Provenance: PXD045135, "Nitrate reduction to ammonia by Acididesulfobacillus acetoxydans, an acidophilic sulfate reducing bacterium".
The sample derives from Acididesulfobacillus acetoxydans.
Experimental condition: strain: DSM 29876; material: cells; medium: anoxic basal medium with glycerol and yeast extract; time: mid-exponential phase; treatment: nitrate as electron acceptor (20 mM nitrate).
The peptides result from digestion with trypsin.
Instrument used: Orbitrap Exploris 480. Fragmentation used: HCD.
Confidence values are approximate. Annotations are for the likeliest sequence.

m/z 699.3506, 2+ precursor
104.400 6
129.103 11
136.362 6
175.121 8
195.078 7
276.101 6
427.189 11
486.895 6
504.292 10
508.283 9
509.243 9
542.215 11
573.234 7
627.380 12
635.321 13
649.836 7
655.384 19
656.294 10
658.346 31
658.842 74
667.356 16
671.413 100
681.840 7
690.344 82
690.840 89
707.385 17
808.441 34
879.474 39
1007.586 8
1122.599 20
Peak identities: y(1) at 175.12, y(4) at 508.28, y(6) at 707.39, y(7) at 808.44, y(8) at 879.47, y(9) at 1007.59, y(9)++ at 504.29, y(10) at 1122.60, y(11)++ at 635.32, b(2) at 276.10, b(5)-NH3 at 573.23, precursor-CH4SO++ at 667.36, precursor-H2O++ at 690.34, precursor-NH3++ at 690.84
Best candidate: QM[+15.9949]DKATAQGYLR
Probability correct: 99%
Modifications: oxidation on M2
Molecular formula: C58H96N18O20S
Theoretical neutral mass: 1396.6769 Da
Error: +7.0 ppm
Share of listed intensity explained: 52%
Bonds covered: 8 of 11
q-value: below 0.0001
Residues the ladder does not order: A7-Q8, G9-L11